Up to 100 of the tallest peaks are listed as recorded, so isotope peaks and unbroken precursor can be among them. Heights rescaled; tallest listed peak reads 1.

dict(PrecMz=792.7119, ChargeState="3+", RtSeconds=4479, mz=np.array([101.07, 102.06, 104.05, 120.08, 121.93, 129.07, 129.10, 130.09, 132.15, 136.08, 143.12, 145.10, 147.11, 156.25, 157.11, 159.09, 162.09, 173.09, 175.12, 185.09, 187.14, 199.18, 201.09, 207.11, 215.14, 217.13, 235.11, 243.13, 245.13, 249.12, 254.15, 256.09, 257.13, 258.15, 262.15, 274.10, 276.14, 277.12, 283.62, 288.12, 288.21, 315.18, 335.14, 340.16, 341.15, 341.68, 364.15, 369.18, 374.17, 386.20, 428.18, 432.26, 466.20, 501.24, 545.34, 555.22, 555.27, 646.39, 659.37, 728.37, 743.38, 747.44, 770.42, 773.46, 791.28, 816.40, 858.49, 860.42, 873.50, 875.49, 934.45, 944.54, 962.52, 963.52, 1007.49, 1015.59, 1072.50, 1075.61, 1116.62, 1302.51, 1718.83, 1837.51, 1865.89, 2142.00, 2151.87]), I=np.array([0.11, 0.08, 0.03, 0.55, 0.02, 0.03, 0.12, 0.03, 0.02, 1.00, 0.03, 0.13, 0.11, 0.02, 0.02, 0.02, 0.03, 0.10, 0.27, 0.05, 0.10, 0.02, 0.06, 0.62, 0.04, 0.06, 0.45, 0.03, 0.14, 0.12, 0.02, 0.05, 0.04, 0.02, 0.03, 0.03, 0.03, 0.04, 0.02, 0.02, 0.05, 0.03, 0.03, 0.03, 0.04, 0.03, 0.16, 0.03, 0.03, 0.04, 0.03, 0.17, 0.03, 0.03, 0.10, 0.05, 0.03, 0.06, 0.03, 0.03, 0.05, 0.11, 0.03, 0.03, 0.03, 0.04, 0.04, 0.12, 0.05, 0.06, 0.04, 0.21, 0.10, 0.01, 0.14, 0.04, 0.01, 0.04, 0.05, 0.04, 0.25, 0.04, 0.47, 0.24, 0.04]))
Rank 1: YAEFFSFGTNDLSQTTLGLSR with a sodium ion in place of a proton (+21.982 Da); the site is not settled 90%
Neutral mass: 2375.114 Da
Annotated peaks: imm Q (101.07), imm E (102.06), imm F (120.08), imm Y (136.08), y1-H2O (157.11), int AE-CO (173.09), y1 (175.12), int TL-CO (187.14), int AE (201.09), a2 (207.11), int TL (215.14), b2 (235.11), y2-NH3 (245.13), int EF-CO (249.12), int GLS (258.15), y2 (262.15), int EF (277.12), b3 (364.15), y4 (432.26), y5 (545.34), y6 (646.39), y7 (747.44), y15²⁺ (816.40), y8 (875.49), y9 (962.52), y9 isotope (963.52), y10 (1075.61), y16 (1718.83), y17 (1865.89), y19 (2142.00)

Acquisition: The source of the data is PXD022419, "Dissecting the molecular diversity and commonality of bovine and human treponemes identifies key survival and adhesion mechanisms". Sample conditions: material: cell pellet. Enzyme: trypsin. Data acquired on Q Exactive.